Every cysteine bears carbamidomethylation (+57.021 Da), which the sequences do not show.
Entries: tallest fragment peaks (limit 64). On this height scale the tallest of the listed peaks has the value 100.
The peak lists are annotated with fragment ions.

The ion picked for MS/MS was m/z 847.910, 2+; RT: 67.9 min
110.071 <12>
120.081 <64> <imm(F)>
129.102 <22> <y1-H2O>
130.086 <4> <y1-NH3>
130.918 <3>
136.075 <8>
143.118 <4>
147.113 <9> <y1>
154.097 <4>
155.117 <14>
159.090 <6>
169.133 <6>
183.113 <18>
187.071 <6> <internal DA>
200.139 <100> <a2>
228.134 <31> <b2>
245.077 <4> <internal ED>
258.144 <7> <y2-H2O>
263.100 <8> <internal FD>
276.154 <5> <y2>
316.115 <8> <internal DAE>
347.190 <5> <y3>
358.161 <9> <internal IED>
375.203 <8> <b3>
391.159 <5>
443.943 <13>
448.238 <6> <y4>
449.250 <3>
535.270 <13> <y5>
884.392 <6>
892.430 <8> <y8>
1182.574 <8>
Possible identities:
#1 NLFDAEIEDLSTAEK, very high, 99%
Monoisotopic mass: 1693.8047 Da | Backbone bonds with an ion: 8 of 14

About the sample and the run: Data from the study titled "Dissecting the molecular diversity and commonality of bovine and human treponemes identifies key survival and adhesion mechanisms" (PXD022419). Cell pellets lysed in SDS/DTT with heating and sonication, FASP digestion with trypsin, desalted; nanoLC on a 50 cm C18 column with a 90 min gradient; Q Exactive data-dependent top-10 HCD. Recorded for this sample: material: cell pellet. Proteins were cut into peptides with trypsin. Data were collected on Q Exactive.